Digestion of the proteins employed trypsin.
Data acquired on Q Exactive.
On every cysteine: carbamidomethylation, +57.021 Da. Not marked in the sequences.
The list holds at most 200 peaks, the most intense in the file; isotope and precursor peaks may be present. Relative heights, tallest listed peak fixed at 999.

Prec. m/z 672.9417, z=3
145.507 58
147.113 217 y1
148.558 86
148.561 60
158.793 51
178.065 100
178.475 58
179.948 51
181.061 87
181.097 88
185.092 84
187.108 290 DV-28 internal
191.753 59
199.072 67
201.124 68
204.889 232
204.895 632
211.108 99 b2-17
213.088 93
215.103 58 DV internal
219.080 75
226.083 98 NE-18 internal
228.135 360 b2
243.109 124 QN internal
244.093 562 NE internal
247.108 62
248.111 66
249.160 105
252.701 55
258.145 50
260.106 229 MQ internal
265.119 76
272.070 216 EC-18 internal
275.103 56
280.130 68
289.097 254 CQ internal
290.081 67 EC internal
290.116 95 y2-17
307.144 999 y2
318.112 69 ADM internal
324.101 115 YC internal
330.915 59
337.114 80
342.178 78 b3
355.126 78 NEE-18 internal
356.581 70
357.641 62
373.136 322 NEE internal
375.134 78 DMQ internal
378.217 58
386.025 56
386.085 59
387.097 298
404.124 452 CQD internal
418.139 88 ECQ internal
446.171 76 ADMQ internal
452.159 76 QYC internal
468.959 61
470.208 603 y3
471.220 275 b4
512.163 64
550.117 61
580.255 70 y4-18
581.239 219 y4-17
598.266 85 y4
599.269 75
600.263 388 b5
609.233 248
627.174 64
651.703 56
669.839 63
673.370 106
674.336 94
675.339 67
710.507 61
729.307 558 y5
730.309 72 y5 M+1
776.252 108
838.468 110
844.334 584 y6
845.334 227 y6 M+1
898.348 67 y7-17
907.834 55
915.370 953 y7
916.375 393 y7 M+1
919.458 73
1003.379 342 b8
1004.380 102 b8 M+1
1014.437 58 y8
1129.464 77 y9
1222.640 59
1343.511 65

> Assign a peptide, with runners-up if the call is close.
VQNEECQDVADMQYCK
Chance of being right: 99%

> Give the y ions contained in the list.
y1, y2, y3, y4, y5, y6, y7, y8 and y9.

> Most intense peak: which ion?
What appears at m/z 307.144 is y2, namely the last 2 residues (CK), charge 1+.